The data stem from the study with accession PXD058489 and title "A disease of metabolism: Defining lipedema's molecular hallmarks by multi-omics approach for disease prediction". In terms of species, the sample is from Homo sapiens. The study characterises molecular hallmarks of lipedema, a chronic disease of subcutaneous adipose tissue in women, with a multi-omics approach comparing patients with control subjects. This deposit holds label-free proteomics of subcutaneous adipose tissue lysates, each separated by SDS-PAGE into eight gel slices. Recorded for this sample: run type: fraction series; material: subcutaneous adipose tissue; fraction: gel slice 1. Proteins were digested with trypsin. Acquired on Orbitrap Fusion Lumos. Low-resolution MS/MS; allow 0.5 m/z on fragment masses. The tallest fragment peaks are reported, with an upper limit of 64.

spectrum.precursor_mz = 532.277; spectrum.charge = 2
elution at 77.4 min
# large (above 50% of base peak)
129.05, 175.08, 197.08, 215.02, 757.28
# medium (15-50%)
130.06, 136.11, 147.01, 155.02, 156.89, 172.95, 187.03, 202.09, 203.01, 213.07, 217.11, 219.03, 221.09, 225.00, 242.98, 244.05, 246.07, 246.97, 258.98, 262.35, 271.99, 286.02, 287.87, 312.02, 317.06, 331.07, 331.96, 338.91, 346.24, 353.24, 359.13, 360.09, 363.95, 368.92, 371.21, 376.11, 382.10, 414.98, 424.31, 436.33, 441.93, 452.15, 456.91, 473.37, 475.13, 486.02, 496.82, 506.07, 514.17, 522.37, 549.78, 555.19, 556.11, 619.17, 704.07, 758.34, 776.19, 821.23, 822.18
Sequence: EISDLM(ox)LAR, near certain, 99%
Molecular formula: C44H78N12O16S
Monoisotopic mass: 1062.5379 Da
Protein: Rho guanine nucleotide exchange factor 11 (ARHGEF11, O15085)
Protein positions: 808-816
Species: Homo sapiens
Neutral mass: 1062.539 Da
Peak labels: 156.89 y1-18, 175.08 y1, 215.02 a2, 225.00 b2-18, 242.98 b2, 246.07 y2, 312.02 b3-18, 359.13 y3, 506.07 y4, 619.17 y5, 821.23 y7